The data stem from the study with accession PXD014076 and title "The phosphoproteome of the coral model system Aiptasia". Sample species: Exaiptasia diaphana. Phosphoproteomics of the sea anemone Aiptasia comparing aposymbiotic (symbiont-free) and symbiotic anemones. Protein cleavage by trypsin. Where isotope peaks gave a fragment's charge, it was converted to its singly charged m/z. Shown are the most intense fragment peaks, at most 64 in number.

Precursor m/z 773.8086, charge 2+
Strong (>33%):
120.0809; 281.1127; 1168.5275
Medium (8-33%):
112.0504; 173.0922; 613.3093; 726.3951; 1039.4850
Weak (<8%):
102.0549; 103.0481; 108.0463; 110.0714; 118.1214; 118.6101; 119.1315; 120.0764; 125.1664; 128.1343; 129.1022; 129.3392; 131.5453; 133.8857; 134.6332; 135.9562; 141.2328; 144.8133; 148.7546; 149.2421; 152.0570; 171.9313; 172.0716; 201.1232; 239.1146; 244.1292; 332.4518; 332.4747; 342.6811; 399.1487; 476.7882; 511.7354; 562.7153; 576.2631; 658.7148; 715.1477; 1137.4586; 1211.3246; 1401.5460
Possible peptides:
- HTIFNIS[Phospho]EDEFD: confident
Mods: phosphorylation on S7 | Bonds covered: 5 of 11 | Measured neutral mass: 1545.603 Da | Cleavage: one end was not made by the enzyme | Stretches of unproven order: H1-T2, I3-N5, S7-D9, F11-D12
Interpreted peaks: {"1168.5275": "b10-H3PO4", "120.0809": "imm. F", "281.1127": "y2", "1039.4850": "b9-H3PO4", "726.3951": "b6", "613.3093": "b5", "102.0549": "imm. E", "239.1146": "b2", "1137.4586": "b9", "110.0714": "imm. H"}